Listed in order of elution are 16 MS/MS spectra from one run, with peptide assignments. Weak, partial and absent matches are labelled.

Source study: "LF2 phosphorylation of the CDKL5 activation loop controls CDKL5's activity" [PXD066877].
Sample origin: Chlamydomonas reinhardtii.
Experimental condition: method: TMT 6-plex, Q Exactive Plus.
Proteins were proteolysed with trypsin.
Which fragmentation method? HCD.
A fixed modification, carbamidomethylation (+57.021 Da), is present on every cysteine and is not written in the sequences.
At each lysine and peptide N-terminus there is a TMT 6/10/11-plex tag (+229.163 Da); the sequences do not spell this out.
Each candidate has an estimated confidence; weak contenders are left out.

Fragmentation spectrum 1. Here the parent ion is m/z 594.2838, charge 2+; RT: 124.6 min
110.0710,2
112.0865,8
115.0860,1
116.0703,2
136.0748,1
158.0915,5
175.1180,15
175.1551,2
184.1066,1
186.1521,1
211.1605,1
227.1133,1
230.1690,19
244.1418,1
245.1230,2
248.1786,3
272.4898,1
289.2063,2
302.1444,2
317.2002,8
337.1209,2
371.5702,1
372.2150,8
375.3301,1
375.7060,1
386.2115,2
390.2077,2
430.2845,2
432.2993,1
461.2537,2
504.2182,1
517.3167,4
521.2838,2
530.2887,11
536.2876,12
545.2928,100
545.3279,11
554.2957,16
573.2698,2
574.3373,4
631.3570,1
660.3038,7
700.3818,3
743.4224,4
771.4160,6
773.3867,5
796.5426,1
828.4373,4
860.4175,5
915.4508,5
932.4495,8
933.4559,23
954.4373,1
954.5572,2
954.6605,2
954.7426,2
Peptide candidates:
1) SLSGGS[+79.9663]AGSR | 99%
PTMs: phosphorylation on S6
Precursor error: -1.3 ppm
Bonds covered: 7 of 9
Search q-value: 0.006
Source protein: Ion transport domain-containing protein (CHLRE_03g175050v5, A0A2K3DXC0)
Neutral mass: 1186.553 Da
Identified fragments:
545.2928 precursor-H3PO4 2+
230.1690 intact tag
175.1180 y1
112.0865 imm R-NH3
317.2002 b1
660.3038 y8-H3PO4
771.4160 b7-H3PO4
773.3867 y9-H3PO4
158.0915 y1-NH3
517.3167 b3
828.4373 b8-H3PO4
574.3373 b4
700.3818 b6-H3PO4
302.1444 y3-NH3
390.2077 y4
245.1230 y2-NH3
430.2845 b2
573.2698 y7-H3PO4
289.2063 a1
631.3570 b5
244.1418 y2-H2O

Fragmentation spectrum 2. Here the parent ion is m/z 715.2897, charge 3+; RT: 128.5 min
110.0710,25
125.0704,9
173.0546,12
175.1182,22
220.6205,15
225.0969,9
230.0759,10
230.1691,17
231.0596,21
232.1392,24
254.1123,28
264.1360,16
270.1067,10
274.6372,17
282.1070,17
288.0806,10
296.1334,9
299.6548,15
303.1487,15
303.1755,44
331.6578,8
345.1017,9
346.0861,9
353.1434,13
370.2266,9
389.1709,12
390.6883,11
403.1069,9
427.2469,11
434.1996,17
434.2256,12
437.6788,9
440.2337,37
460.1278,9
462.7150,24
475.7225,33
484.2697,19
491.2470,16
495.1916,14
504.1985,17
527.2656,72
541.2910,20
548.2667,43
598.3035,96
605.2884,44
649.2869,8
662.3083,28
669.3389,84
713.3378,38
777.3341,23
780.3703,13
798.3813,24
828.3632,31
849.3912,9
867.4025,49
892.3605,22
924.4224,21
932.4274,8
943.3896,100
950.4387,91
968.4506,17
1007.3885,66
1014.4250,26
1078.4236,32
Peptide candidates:
1) GM[+15.9949]GGGGDDDATS[+79.9663]EAASHAGR | 98%
PTMs: oxidation on M2 and phosphorylation on S12
Precursor error: -0.2 ppm
Bonds covered: 17 of 19
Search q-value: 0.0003
Source protein: Dynein axonemal intermediate chain 4 (BOP5, Q5XPS1)
Neutral mass: 2142.847 Da
Identified fragments:
943.3896 b9-CH4SO
598.3035 y6
669.3389 y7
527.2656 y5
1007.3885 b9
867.4025 y9-H3PO4
303.1755 y3
605.2884 b5
548.2667 b4
713.3378 b7-CH4SO
440.2337 y4
1078.4236 b10
828.3632 b8-CH4SO
662.3083 b6
1014.4250 b10-CH4SO
110.0710 imm H
232.1392 y2
798.3813 y8
777.3341 b7
892.3605 b8
175.1182 y1
231.0596 internal DD
541.2910 b5-CH4SO
484.2697 b4-CH4SO
230.1691 intact tag
434.1996 y9-H3PO4 2+
968.4506 y10-H3PO4
264.1360 y5 2+
491.2470 b3
220.6205 y4 2+
299.6548 y6 2+
780.3703 y8-H2O
173.0546 internal GD
434.2256 b2
427.2469 b3-CH4SO
390.6883 y8-H2O 2+
230.0759 internal GGD
288.0806 internal GDD
403.1069 internal GDDD
370.2266 b2-CH4SO
296.1334 internal ASH
225.0969 internal SH
346.0861 internal DDD
345.1017 internal GGDD

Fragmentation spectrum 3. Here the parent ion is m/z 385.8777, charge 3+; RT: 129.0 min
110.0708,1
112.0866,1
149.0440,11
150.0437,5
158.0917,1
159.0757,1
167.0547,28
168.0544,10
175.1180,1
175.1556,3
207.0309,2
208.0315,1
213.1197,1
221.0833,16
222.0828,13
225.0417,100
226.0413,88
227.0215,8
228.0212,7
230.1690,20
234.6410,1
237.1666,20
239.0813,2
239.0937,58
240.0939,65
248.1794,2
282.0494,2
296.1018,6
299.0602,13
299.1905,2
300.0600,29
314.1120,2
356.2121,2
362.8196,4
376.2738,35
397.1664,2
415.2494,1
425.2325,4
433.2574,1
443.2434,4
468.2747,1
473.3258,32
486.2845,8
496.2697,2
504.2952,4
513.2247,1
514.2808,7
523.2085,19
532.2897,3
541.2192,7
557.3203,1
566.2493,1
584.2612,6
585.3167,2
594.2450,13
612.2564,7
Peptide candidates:
1) S[+79.9663]GSAAPK | 99%
PTMs: phosphorylation on S1
Precursor error: +0.9 ppm
Bonds covered: 5 of 6
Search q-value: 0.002
Neutral mass: 1154.611 Da
Identified fragments:
376.2738 y1
473.3258 y2
230.1690 intact tag
237.1666 y2 2+
523.2085 b3-H2O
594.2450 b4-H2O
514.2808 b4-H3PO4
541.2192 b3
612.2564 b4
584.2612 a4
443.2434 b3-H3PO4
397.1664 b1
356.2121 b2-H3PO4
585.3167 b5-H3PO4
513.2247 a3

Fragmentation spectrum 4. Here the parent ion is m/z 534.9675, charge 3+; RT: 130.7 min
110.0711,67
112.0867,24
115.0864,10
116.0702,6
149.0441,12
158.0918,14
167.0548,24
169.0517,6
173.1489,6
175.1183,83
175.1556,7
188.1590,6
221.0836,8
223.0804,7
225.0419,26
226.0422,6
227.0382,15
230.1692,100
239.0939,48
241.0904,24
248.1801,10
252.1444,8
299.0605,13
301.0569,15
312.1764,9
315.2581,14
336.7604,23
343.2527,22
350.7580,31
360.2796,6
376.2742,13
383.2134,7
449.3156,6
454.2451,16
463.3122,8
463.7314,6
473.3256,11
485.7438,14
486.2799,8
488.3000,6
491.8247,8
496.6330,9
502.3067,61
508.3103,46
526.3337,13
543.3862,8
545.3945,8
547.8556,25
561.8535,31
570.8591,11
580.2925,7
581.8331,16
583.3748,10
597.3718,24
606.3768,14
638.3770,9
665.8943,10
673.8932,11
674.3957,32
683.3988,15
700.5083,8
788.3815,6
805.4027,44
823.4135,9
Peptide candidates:
1) LKPQGS[+79.9663]AAHR | 99%
PTMs: phosphorylation on S6
Precursor error: -0.1 ppm
Bonds covered: 8 of 9
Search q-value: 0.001
Source protein: cGMP-dependent protein kinase (CHLRE_12g493250v5, A8JDQ7)
Neutral mass: 1601.881 Da
Identified fragments:
230.1692 intact tag
175.1183 y1
110.0711 imm H
502.3067 precursor-H3PO4 3+
805.4027 y8-H3PO4
561.8535 b7-H3PO4 2+
350.7580 b2 2+
112.0867 imm R-NH3
597.3718 b8-H3PO4 2+
343.2527 b1
581.8331 y9-H3PO4 2+
454.2451 y4
315.2581 a1
158.0918 y1-NH3
526.3337 b6-H3PO4 2+
583.3748 internal KPQ
665.8943 b9-H3PO4 2+
312.1764 y2
700.5083 b2
491.8247 b5 2+
463.3122 b4 2+
580.2925 y6-H3PO4
383.2134 y3

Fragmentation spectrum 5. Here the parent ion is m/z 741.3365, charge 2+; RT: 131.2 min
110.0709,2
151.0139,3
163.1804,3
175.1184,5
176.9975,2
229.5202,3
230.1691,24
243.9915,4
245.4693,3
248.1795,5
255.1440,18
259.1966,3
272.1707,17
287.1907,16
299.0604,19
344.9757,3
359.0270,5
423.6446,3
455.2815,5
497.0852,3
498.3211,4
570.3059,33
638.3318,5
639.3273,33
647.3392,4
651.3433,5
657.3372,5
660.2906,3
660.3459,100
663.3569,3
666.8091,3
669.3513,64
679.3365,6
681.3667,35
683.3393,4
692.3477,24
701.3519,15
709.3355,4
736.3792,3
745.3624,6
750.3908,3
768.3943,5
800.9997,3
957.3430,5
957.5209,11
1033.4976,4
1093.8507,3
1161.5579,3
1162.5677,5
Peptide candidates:
1) GPADS[+79.9663]PM[+15.9949]QTPR | 85%
2) GPADSPM[+15.9949]QT[+79.9663]PR | 15%
The fragments leave the site open.
PTMs: phosphorylation on S5 and oxidation on M7
Precursor error: +0.0 ppm
Bonds covered: 6 of 10
Source protein: Nephrocystin 3-like N-terminal domain-containing protein (CHLRE_03g159350v5, A0A2K3DW96)
Neutral mass: 1480.658 Da
Identified fragments under the best match:
681.3667 y6-CH4SO
570.3059 b4
639.3273 b5-H3PO4
230.1691 intact tag
692.3477 precursor-H3PO4 2+
255.1440 y2-NH3
272.1707 y2
287.1907 b1
745.3624 y6
175.1184 y1
455.2815 b3
709.3355 precursor-CH4SO 2+
259.1966 a1
736.3792 b6-H3PO4

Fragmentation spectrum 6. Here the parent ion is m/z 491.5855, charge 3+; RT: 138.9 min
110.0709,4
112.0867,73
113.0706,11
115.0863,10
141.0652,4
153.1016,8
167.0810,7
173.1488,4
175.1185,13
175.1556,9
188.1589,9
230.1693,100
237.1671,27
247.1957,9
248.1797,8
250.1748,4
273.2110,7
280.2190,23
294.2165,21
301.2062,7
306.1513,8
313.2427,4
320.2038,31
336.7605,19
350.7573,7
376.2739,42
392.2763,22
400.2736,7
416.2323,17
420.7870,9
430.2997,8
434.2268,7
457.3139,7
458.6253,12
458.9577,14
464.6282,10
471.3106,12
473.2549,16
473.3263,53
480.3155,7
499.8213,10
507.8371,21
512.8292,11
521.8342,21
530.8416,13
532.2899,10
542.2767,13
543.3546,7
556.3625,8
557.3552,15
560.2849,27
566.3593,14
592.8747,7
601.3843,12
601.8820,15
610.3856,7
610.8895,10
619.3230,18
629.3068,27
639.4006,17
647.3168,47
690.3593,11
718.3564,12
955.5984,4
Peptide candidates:
1) ADGSSATT[+79.9663]PK | 90%
2) ADGSSAT[+79.9663]TPK | 5%
The fragments leave the site open.
PTMs: phosphorylation on T8
Precursor error: +1.4 ppm
Bonds covered: 8 of 9
Source protein: Uncharacterized protein (CHLRE_16g654800v5, A0A2K3CT47)
Neutral mass: 1471.735 Da
Identified fragments under the best match:
230.1693 intact tag
473.3263 y2
647.3168 b5
376.2739 y1
629.3068 b5-H2O
237.1671 y2 2+
560.2849 b4
619.3230 a5
416.2323 b2
473.2549 b3
542.2767 b4-H2O
718.3564 b6
690.3593 a6
532.2899 a4
556.3625 y3-H3PO4
273.2110 a1
301.2062 b1

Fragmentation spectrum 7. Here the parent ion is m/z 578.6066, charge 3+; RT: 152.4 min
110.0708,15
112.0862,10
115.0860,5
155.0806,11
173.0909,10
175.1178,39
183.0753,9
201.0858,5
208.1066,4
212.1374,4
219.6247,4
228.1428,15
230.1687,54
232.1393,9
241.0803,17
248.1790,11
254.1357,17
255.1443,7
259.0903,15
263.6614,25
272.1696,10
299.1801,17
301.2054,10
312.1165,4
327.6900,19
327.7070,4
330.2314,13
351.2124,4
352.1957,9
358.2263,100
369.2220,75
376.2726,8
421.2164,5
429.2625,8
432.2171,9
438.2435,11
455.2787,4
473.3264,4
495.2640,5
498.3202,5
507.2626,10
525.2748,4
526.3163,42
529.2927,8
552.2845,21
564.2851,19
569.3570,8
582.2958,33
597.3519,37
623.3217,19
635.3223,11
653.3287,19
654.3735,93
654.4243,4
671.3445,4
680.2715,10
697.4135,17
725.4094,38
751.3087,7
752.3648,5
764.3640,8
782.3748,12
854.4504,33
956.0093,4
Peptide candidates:
1) QPAAGAEEAGSS[+79.9663]PPR | 98%
PTMs: phosphorylation on S12
Precursor error: -0.3 ppm
Bonds covered: 12 of 14
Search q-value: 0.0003
Source protein: Flagellar associated protein (CHLRE_12g497450v5, A0A2K3D3H6)
Neutral mass: 1732.798 Da
Identified fragments:
358.2263 b1
654.3735 b5
369.2220 y3
230.1687 intact tag
526.3163 b3
175.1178 y1
725.4094 b6
597.3519 b4
582.2958 y6-H3PO4
854.4504 b7
653.3287 y7-H3PO4
241.0803 internal EE-H2O
697.4135 a6
259.0903 internal EE
330.2314 a1
782.3748 y8-H3PO4
438.2435 y4-H3PO4
112.0862 imm R-NH3
680.2715 y6
272.1696 y2
173.0909 internal AE-CO
352.1957 y3-NH3
183.0753 internal AE-H2O
569.3570 a4
751.3087 y7
255.1443 y2-NH3
498.3202 a3
201.0858 internal AE
351.2124 y3-H2O
455.2787 b2
525.2748 y5-H3PO4
219.6247 y4-H3PO4 2+

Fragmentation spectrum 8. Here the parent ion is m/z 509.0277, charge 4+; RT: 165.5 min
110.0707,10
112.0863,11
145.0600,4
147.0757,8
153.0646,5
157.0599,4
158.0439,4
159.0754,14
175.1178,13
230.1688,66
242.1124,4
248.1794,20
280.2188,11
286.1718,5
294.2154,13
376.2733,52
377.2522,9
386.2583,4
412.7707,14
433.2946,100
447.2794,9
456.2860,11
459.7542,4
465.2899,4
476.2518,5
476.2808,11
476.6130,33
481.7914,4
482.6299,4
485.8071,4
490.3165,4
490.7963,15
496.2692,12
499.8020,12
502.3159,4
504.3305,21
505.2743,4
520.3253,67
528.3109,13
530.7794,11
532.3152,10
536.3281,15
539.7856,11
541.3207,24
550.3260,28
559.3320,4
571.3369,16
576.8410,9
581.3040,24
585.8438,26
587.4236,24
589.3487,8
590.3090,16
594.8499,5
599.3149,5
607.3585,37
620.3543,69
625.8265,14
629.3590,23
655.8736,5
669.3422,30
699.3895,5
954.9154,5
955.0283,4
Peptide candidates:
1) KPS[+79.9663]ASSTASASSGK | 98%
PTMs: phosphorylation on S3
Precursor error: +0.3 ppm
Bonds covered: 7 of 13
Source protein: Lebercilin domain-containing protein (CHLRE_14g612750v5, A0A2K3CXC7)
Neutral mass: 2032.082 Da
Identified fragments:
433.2946 y2
520.3253 y3
230.1688 intact tag
376.2733 y1
607.3585 y4
669.3422 b9-H2O 2+
550.3260 b7-H3PO4 2+
585.8438 b8-H3PO4 2+
587.4236 b1
629.3590 b9-H3PO4 2+
590.3090 b7-H2O 2+
412.7707 b4-H3PO4 2+
159.0754 internal AS
625.8265 b8-H2O 2+
294.2154 b1 2+
499.8020 b6-H3PO4 2+
496.2692 b5-H2O 2+
539.7856 b6-H2O 2+
456.2860 b5-H3PO4 2+
377.2522 b3-H3PO4 2+
589.3487 y4-H2O
599.3149 b7 2+
502.3159 y3-H2O
505.2743 b5 2+
145.0600 internal SG

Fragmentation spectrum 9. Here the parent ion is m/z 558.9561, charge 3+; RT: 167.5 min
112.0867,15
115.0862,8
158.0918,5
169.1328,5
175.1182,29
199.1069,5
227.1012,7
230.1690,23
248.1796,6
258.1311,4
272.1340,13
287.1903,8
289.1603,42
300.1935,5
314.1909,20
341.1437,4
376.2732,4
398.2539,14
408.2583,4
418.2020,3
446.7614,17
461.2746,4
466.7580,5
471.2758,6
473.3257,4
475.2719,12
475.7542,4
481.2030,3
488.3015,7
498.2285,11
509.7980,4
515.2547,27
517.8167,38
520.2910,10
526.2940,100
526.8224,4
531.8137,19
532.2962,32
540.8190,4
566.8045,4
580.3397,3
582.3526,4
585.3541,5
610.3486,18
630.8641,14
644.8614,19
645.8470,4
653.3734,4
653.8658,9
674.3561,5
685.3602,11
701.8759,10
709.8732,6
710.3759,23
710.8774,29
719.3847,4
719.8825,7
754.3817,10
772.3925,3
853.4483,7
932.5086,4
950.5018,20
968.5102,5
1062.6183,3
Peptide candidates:
1) GPSRPVS[+79.9663]GIPENR | 99%
PTMs: phosphorylation on S7
Precursor error: +0.7 ppm
Bonds covered: 8 of 12
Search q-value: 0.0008
Source protein: Ion transport domain-containing protein (CHLRE_02g112200v5, A0A2K3E314)
Neutral mass: 1673.846 Da
Identified fragments:
526.2940 precursor-H3PO4 3+
289.1603 y2
175.1182 y1
515.2547 y4
230.1690 intact tag
950.5018 y9-H3PO4
314.1909 b4 2+
531.8137 b9-H3PO4 2+
644.8614 b11-H3PO4 2+
610.3486 b4-NH3
446.7614 b7-H3PO4 2+
112.0867 imm R-NH3
272.1340 y2-NH3
475.2719 b8-H3PO4 2+
685.3602 y6
498.2285 y4-NH3
701.8759 b12-H3PO4 2+
754.3817 y7-H3PO4
287.1903 b1
227.1012 internal PE
853.4483 y8-H3PO4
471.2758 b3
158.0918 y1-NH3
199.1069 internal PE-CO
258.1311 y4 2+
645.8470 y12-H3PO4 2+
475.7542 y9-H3PO4 2+
341.1437 internal PEN
580.3397 b10-H3PO4 2+
418.2020 y3
1062.6183 b9-H3PO4

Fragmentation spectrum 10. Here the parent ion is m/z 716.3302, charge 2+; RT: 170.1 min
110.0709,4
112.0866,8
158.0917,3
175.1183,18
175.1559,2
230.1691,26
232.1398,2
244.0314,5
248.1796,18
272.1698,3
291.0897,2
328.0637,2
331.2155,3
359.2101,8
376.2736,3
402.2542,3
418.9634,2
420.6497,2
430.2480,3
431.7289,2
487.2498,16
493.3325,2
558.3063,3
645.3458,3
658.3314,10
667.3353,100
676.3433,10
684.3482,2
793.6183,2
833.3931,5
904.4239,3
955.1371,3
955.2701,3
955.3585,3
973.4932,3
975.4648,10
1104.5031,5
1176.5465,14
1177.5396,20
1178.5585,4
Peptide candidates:
1) EAAGS[+79.9663]GMSVTGR | 65%
2) EAAGSGMS[+79.9663]VTGR | 30%
The fragments leave the site open.
Source protein: 1,3-beta-glucan synthase (CHLRE_13g574900v5, A0A2K3CZX6)
Neutral mass: 1430.646 Da
Identified fragments under the best match:
667.3353 precursor-H3PO4 2+
230.1691 intact tag
175.1183 y1
975.4648 y11-H3PO4
112.0866 imm R-NH3
359.2101 b1
833.3931 y9-H3PO4
331.2155 a1
158.0917 y1-NH3
402.2542 a2
430.2480 b2
904.4239 y10-H3PO4
558.3063 b4
684.3482 b6-H3PO4
232.1398 y2

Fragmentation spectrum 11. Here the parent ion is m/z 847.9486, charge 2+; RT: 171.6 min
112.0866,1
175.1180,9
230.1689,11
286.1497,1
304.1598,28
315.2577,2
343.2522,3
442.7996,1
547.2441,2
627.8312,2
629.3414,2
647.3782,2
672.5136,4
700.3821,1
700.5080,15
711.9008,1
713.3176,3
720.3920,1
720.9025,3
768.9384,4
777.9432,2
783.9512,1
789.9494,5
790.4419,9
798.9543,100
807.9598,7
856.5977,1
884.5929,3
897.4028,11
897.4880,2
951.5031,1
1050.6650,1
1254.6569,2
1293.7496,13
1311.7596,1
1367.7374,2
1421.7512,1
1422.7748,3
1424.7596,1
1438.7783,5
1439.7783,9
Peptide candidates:
1) LKPSPS[+79.9663]QDER | 98%
PTMs: phosphorylation on S6
Precursor error: +1.2 ppm
Bonds covered: 6 of 9
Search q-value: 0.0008
Source protein: Uncharacterized protein (CHLRE_10g450450v5, A0A2K3DB52)
Neutral mass: 1693.883 Da
Identified fragments:
798.9543 precursor-H3PO4 2+
304.1598 y2
700.5080 b2
1293.7496 b8-H3PO4
897.4028 y8-H3PO4
230.1689 intact tag
175.1180 y1
672.5136 a2
343.2522 b1
713.3176 y6-H3PO4
884.5929 b4
647.3782 b8-H3PO4 2+
1254.6569 y9-H3PO4
627.8312 y9-H3PO4 2+
315.2577 a1
547.2441 y4
1050.6650 b6-H3PO4
856.5977 a4
286.1497 y2-H2O
711.9008 b9-H3PO4 2+
112.0866 imm R-NH3

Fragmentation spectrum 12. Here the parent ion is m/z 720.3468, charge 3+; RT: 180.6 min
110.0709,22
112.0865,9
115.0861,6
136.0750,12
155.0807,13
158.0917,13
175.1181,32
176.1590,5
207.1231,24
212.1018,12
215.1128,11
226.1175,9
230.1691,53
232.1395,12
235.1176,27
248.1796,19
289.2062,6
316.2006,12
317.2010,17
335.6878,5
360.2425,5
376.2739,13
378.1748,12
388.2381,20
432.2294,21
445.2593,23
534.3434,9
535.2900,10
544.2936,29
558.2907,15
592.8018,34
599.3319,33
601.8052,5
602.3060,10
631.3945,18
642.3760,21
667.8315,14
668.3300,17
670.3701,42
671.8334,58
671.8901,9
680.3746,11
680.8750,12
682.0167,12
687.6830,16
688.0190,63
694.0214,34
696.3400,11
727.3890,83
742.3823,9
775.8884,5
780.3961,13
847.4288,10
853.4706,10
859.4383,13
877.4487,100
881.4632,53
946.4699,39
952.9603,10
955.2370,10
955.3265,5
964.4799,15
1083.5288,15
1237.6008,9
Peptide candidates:
1) SAGPGAGPGPHS[+79.9663]PGAASVYGR | 99%
PTMs: phosphorylation on S12
Precursor error: +1.2 ppm
Bonds covered: 12 of 20
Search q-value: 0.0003
Source protein: Uncharacterized protein (CHLRE_12g497200v5, A8JGM3)
Neutral mass: 2158.019 Da
Identified fragments:
877.4487 y9
727.3890 b7
230.1691 intact tag
881.4632 b9
670.3701 b6
946.4699 y10-H3PO4
592.8018 b12-H3PO4 2+
599.3319 b5
175.1181 y1
235.1176 internal PH
207.1231 internal PH-CO
445.2593 b3
110.0709 imm H
642.3760 a6
388.2381 b2
317.2010 b1
668.3300 y14-H3PO4 2+ isotope
687.6830 precursor-H3PO4 3+
1083.5288 y11-H3PO4
558.2907 b11 2+
667.8315 y14-H3PO4 2+
155.0807 internal GP
859.4383 y9-H2O
158.0917 y1-NH3
780.3961 y8
232.1395 y2
378.1748 y3-NH3
212.1018 internal GPG
136.0750 imm Y
696.3400 y15-H3PO4 2+
215.1128 y2-NH3
853.4706 a9
112.0865 imm R-NH3
226.1175 internal AGP
1237.6008 y13-H3PO4
289.2062 a1
360.2425 a2

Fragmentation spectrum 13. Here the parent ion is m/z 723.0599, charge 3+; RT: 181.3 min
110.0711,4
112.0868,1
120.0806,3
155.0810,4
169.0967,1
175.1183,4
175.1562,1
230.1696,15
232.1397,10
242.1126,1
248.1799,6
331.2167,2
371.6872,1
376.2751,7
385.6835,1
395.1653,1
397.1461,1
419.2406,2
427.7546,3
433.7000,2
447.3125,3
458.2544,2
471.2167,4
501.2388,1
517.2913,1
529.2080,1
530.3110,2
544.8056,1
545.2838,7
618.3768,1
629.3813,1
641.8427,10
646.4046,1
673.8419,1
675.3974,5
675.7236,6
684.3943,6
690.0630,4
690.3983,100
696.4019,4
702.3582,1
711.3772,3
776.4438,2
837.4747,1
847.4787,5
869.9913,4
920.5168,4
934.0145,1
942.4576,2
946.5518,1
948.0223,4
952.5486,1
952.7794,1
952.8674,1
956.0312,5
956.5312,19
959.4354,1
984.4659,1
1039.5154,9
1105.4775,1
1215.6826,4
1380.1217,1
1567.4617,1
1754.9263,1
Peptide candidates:
1) TGAAVS[+79.9663]RPATVATGGNAK | 98%
PTMs: phosphorylation on S6
Precursor error: +0.7 ppm
Bonds covered: 11 of 17
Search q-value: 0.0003
Neutral mass: 2166.158 Da
Identified fragments:
690.3983 precursor-H3PO4 3+
230.1696 intact tag
376.2751 y1
675.3974 y5
847.4787 y7
1215.6826 y11
869.9913 y17-H3PO4 2+
427.7546 b7-H3PO4 2+
447.3125 y2
530.3110 b4
776.4438 y6
331.2167 b1
169.0967 internal PA
629.3813 b5
946.5518 y8
112.0868 imm R-NH3
618.3768 y4

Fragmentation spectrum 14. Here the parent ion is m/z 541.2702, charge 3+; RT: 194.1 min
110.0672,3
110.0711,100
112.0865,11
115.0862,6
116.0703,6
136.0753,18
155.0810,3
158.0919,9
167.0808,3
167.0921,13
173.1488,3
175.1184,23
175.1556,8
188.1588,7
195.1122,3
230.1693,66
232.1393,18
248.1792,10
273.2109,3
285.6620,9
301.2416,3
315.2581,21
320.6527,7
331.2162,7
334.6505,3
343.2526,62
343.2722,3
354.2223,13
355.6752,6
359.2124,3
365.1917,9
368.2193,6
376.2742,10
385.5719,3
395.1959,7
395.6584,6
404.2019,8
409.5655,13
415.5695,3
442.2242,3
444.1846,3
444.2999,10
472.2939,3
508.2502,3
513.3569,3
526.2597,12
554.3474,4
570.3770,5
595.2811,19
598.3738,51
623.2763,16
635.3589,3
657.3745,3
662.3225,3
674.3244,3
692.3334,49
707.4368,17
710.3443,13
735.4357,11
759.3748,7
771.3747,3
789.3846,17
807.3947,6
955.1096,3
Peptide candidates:
1) LPTGHPPS[+79.9663]STYR | 85%
2) LPTGHPPSS[+79.9663]TYR | 5%
The fragments leave the site open.
PTMs: phosphorylation on S8
Precursor error: +1.5 ppm
Bonds covered: 6 of 11
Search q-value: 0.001
Source protein: Uncharacterized protein (CHLRE_03g200950v5, A8IXN7)
Neutral mass: 1620.789 Da
Identified fragments under the best match:
110.0711 imm H
230.1693 intact tag
343.2526 b1
598.3738 b4
692.3334 y6-H3PO4
175.1184 y1
315.2581 a1
595.2811 y5-H3PO4
136.0753 imm Y
789.3846 y7-H3PO4
707.4368 a5
526.2597 y4
112.0865 imm R-NH3
735.4357 b5
158.0919 y1-NH3
395.1959 y7-H3PO4 2+
395.6584 y6 2+
368.2193 b5 2+
570.3770 a4
508.2502 y4-H2O
195.1122 internal PP
513.3569 a3
444.1846 y7 2+
359.2124 b5-H2O 2+

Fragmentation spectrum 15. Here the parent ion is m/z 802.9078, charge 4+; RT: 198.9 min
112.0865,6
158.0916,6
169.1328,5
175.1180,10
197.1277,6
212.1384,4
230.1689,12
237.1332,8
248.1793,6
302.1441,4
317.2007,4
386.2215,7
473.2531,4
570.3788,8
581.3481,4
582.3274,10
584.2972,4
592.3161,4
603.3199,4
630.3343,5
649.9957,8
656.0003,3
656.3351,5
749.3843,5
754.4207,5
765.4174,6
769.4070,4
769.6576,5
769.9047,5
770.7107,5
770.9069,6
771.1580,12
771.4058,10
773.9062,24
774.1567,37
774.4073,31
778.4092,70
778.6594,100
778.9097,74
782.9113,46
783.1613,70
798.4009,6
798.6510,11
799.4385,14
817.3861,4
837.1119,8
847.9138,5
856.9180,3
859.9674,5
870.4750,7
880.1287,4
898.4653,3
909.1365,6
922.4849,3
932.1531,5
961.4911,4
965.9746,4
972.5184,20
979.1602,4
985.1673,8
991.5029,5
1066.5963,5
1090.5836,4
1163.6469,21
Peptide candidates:
1) SS[+79.9663]SEGTGPPRPQSSGAPRPPVAPVAGGVGSR | 50%
2) SSS[+79.9663]EGTGPPRPQSSGAPRPPVAPVAGGVGSR | 25%
3) SSSEGT[+79.9663]GPPRPQSSGAPRPPVAPVAGGVGSR | 10%
The fragments leave the site open.
Source protein: non-specific serine/threonine protein kinase (CHLRE_02g107800v5, A0A2K3E2S1)
Neutral mass: 3207.602 Da
Identified fragments under the best match:
778.6594 precursor-H3PO4 4+ isotope
778.9097 precursor-H3PO4 4+ 2nd isotope
778.4092 precursor-H3PO4 4+
1163.6469 y13
972.5184 y21 2+
799.4385 y9
230.1689 intact tag
798.6510 precursor-NH3 4+
582.3274 y13 2+
175.1180 y1
837.1119 y27 3+
870.4750 y10
386.2215 b2-H3PO4
798.4009 precursor-H2O 4+
158.0916 y1-NH3
112.0865 imm R-NH3
909.1365 y29 3+
765.4174 y24 3+
859.9674 y19 2+
1066.5963 y12
847.9138 b16-H3PO4 2+
1090.5836 y23-NH3 2+
603.3199 y7
817.3861 b7-H3PO4
584.2972 b10-H3PO4 2+
473.2531 b3-H3PO4
317.2007 b1
880.1287 y28 3+
302.1441 y3-NH3

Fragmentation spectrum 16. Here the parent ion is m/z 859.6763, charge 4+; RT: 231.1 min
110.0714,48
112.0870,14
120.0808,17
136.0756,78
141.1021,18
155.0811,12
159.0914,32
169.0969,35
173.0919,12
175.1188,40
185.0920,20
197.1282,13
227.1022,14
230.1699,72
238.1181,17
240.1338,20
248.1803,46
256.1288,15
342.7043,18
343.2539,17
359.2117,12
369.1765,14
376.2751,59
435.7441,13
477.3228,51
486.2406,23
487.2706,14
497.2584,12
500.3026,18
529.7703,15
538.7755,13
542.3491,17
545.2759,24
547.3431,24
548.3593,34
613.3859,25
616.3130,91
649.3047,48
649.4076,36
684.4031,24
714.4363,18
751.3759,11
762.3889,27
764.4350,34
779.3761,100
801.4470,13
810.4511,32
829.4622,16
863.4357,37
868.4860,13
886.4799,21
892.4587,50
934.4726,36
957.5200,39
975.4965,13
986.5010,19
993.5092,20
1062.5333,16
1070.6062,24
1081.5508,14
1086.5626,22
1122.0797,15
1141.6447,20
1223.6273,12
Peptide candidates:
1) IAQATDGALASGAMGT[+79.9663]GVLPASM[+15.9949]M[+15.9949]QDTATK | 35%
2) IAQATDGALAS[+79.9663]GAM[+15.9949]GTGVLPASM[+15.9949]MQDTATK | 15%
3) IAQATDGALASGAM[+15.9949]GTGVLPAS[+79.9663]M[+15.9949]MQDTATK | 15%
4) IAQATDGALASGAM[+15.9949]GT[+79.9663]GVLPASMM[+15.9949]QDTATK | 15%
The fragments leave the site open.
Neutral mass: 3434.676 Da
Identified fragments under the best match:
230.1699 intact tag
376.2751 y1
477.3228 y2
957.5200 b8
649.4076 y4
764.4350 y5
548.3593 y3
613.3859 b4
1070.6062 b9
886.4799 b7
1141.6447 b10
714.4363 b5
542.3491 b3
238.1181 internal PAS-H2O
343.2539 b1
829.4622 b6
256.1288 internal PAS
Likely also present: EQEYLTT[+79.9663]ASLTNSRPSTALQATLYSHSR (4+, m/z 859.43): y1 175.1188, y4 486.2406, b2 487.2706, b3 616.3130, y5 649.3047, y6 762.3889, b4 779.3761, y7 863.4357, b5 892.4587, y8 934.4726, b6 993.5092, y9 1062.5333